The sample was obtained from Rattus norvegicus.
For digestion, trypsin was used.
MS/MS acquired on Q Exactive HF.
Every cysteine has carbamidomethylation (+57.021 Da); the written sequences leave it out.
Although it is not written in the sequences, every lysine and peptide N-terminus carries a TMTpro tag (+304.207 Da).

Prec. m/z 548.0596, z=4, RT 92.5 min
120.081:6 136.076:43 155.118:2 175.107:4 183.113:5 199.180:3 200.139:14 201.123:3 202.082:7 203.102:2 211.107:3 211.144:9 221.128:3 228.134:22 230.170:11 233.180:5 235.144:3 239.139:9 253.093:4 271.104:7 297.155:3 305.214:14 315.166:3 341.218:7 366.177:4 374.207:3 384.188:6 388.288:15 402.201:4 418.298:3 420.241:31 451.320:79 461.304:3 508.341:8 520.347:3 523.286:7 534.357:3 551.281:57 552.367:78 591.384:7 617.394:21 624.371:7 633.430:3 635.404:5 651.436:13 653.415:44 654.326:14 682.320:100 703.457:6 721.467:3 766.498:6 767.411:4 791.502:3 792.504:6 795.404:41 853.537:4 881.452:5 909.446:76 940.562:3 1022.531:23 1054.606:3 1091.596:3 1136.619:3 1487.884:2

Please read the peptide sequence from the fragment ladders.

A neutral mass of 2188.209 Da follows from the precursor at m/z 548.0596 with charge 4+.

y series read C-terminus first; origin at water plus a proton (19.018):
y1 451.320: +432.302 = K(+304.21)
y2 552.367: +101.047 = T
y3 653.415: +101.048 = T
y4 766.498: +113.083 = L/I
y5 853.537: +87.039 = S
y6 940.562: +87.025 = S
y7 1054.606: +114.044 = N
Delta (MH+ - last y): 1134.61 = a stretch that the mass alone does not identify

Stepping through the b ions from the N-terminus, beginning from a proton (1.007):
b1 420.241: +419.234 = D with the terminal +304.21
b2 551.281: +131.040 = M
b3 682.320: +131.039 = M
b4 795.404: +113.084 = L/I
b5 909.446: +114.042 = N
b6 1022.531: +113.085 = L/I

The complement of y 1054.606 lies 113.09 from b 1022.531: L/I

The spectrum is assigned to DMMLNIINSSITTK, calculated mass 2188.209 Da. Caveat: nothing in these steps tells L from I.

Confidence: almost certain, 99%
Peak assignments: 451.320 y1; 552.367 y2; 653.415 y3; 766.498 y4; 853.537 y5; 940.562 y6; 1054.606 y7; 420.241 b1; 551.281 b2; 682.320 b3; 795.404 b4; 909.446 b5; 1022.531 b6; 534.357 y2-H2O; 635.404 y3-H2O; 523.286 a2; 654.326 a3; 767.411 a4; 881.452 a5; 175.107 int. TT-CO; 183.113 int. SI-H2O; 200.139 int. LN-CO; 201.123 int. SI; 202.082 int. NS; 203.102 int. TT; 228.134 int. LN; 297.155 int. INS-H2O; 315.166 int. INS; 341.218 int. LNI; 402.201 int. INSS; 305.214 intact tag